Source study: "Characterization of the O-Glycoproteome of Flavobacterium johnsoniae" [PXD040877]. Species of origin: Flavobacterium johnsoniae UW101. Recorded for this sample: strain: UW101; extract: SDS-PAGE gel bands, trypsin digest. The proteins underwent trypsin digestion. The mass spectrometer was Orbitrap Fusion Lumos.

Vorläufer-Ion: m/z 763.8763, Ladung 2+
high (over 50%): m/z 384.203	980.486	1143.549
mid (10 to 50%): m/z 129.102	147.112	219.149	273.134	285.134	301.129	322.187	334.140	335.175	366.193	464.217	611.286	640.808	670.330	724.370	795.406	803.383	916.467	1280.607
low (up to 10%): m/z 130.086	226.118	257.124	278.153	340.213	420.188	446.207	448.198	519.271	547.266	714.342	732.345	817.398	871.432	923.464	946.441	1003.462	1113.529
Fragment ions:
ion	m/z
y1-H2O	129.102
y1-NH3	130.086
y1	147.112
a2	219.149
internal GQA	257.124
internal HY-CO	273.134
y2	278.153
internal FH	285.134
internal HY	301.129
internal FEG	334.140
y3	335.175
b3-H2O	366.193
b3	384.203
internal YGQA	420.188
y4-H2O	446.207
internal FHY	448.198
y4	464.217
a4	519.271
b4	547.266
y5	611.286
y11(2+)	640.808
y12(2+)	714.342
y6	724.370
b6	732.345
y7	795.406
b7	803.383
b8	916.467
y8	923.464
y9	980.486
y10	1143.549
y11	1280.607
Candidates:
1. VFHYGQAIFEGMK [almost certain]
PTMs: none
Chemical formula: C72H103N17O18S
Monoisotopic mass: 1525.7388 Da
Precursor mass error: -0.5 ppm
Matched intensity: 91%
Backbone bonds with an ion: 12 of 12
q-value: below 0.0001
Source protein: Branched-chain-amino-acid aminotransferase (Fjoh_4770, A5FAK5)
Position in protein: 66-78
Observed mass: 1525.738 Da
Stretches of unproven order: none